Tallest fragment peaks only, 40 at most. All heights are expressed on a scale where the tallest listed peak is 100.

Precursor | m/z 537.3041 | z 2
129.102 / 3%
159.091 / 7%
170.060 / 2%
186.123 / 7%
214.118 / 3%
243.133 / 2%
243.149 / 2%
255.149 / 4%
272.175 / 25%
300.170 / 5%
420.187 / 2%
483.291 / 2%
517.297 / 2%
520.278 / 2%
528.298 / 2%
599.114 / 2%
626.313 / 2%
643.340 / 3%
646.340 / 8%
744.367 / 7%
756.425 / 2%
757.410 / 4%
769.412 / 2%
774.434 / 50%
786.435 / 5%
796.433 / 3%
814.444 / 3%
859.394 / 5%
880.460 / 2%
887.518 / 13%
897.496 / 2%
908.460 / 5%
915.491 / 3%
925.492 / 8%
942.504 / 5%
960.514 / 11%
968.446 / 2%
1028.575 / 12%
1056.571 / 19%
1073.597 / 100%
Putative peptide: WIKEKEQL (90%) / WIKEKEQI (5%)
Mass alone cannot separate the I and L versions.
PTMs: none
Monoisotopic mass: 1072.5917 Da
Neutral mass: 1072.594 Da
Order taken from the database: K5-E6
Interpreted peaks, assuming the first: y4 (517.297), y5 (646.340), y6 (774.434), y7 (887.518), b2 (300.170), b6 (814.444), b7 (942.504), y2-17 (243.133), y6-18 (756.425), y6-17 (757.410), b6-18 (796.433), a2 (272.175), p-18(2+) (528.298), p (1073.597), immonium W (159.091)

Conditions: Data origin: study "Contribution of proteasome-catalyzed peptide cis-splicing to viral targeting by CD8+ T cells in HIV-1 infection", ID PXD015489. The sample was obtained from Homo sapiens. Sample conditions: strain: C8166; material: T cell line cells; treatment: HIV-1 IIIB infection; extract: HLA class I-bound peptides (W6/32 immunoprecipitation). Enzyme: none (no digestion step). What were the spectra measured on? Orbitrap Fusion Lumos.